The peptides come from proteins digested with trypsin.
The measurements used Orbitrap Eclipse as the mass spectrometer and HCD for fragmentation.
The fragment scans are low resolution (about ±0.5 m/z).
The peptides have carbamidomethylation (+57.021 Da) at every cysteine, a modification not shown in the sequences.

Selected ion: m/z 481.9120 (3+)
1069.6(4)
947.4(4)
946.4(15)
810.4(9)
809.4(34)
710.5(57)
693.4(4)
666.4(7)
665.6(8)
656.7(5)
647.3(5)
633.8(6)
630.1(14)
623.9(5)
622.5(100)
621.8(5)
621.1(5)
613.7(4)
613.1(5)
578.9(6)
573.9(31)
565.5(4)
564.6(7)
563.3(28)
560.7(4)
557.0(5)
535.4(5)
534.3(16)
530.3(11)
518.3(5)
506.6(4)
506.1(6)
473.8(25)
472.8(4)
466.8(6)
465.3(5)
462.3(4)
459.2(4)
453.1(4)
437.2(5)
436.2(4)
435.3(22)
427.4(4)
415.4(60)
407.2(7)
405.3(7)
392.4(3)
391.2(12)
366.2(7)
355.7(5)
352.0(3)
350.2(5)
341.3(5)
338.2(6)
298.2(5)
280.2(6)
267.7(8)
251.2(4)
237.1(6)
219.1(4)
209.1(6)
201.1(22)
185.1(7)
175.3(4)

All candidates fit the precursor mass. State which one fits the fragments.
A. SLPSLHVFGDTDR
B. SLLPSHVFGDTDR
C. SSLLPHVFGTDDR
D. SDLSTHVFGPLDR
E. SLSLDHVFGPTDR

Chosen: A (SLPSLHVFGDTDR).

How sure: confident
Annotated peaks:
b2 201.1
b3-H2O 280.2
b3 298.2
y6++ 355.7
y3 391.2
y7++ 405.3
y11+++ 415.4
y8++ 473.8
y9++ 530.3
y5 563.3
y10++ 573.9
y11++ 622.5
y6 710.5
y7 809.4
y7 13C 810.4
y8 946.4
y8 13C 947.4